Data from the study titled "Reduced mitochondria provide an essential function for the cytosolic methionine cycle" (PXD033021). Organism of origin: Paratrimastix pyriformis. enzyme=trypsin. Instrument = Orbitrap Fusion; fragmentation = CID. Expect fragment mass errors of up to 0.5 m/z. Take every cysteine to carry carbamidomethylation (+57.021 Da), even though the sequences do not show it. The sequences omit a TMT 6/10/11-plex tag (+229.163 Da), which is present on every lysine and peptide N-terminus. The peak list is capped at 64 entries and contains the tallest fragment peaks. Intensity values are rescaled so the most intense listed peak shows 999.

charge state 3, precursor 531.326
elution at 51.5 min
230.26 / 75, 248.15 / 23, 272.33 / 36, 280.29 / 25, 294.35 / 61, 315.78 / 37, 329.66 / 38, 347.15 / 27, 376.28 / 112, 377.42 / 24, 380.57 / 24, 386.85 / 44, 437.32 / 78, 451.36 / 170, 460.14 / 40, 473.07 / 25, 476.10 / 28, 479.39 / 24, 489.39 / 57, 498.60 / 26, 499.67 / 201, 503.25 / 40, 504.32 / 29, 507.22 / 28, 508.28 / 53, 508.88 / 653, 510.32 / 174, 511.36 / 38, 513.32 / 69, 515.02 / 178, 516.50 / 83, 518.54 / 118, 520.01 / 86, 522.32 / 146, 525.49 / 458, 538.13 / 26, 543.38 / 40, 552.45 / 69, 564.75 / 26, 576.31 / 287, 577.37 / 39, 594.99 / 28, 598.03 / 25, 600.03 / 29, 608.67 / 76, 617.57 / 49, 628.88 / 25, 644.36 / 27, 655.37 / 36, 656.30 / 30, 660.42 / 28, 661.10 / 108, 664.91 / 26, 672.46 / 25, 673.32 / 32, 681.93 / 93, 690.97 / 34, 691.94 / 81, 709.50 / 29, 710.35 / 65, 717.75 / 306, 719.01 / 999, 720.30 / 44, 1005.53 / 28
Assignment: KANEDSLK - 99%
Elemental formula: C61[13C]12H125N14[15N]3O21; Bond coverage: 5 of 7; Protein match: DNA-directed RNA polymerase III subunit (PAPYR_1994, A0ABQ8UQJ8); Position in protein: 130-137
Assigned peaks:
230.26 / 75 = n/a, 248.15 / 23 = n/a, 272.33 / 36 = n/a, 280.29 / 25 = n/a, 294.35 / 61 = n/a, 315.78 / 37 = n/a, 329.66 / 38 = n/a, 347.15 / 27 = n/a, 376.28 / 112 = y1, 377.42 / 24 = y1 M+1, 380.57 / 24 = n/a, 386.85 / 44 = n/a, 437.32 / 78 = n/a, 451.36 / 170 = b4²⁺, 460.14 / 40 = n/a, 473.07 / 25 = n/a, 476.10 / 28 = n/a, 479.39 / 24 = n/a, 489.39 / 57 = y2, 498.60 / 26 = n/a, 499.67 / 201 = b5-H2O²⁺, 503.25 / 40 = y7²⁺, 504.32 / 29 = n/a, 507.22 / 28 = n/a, 508.28 / 53 = n/a, 508.88 / 653 = b5²⁺, 510.32 / 174 = n/a, 511.36 / 38 = n/a, 513.32 / 69 = n/a, 515.02 / 178 = n/a, 516.50 / 83 = n/a, 518.54 / 118 = n/a, 520.01 / 86 = n/a, 522.32 / 146 = n/a, 525.49 / 458 = precursor-H2O³⁺, 538.13 / 26 = n/a, 543.38 / 40 = n/a, 552.45 / 69 = b6²⁺, 564.75 / 26 = n/a, 576.31 / 287 = y3, 577.37 / 39 = y3 M+1, 594.99 / 28 = n/a, 598.03 / 25 = n/a, 600.03 / 29 = n/a, 608.67 / 76 = n/a, 617.57 / 49 = n/a, 628.88 / 25 = n/a, 644.36 / 27 = n/a, 655.37 / 36 = n/a, 656.30 / 30 = n/a, 660.42 / 28 = n/a, 661.10 / 108 = n/a, 664.91 / 26 = n/a, 672.46 / 25 = n/a, 673.32 / 32 = n/a, 681.93 / 93 = n/a, 690.97 / 34 = n/a, 691.94 / 81 = n/a, 709.50 / 29 = n/a, 710.35 / 65 = n/a, 717.75 / 306 = n/a, 719.01 / 999 = n/a, 720.30 / 44 = n/a, 1005.53 / 28 = y7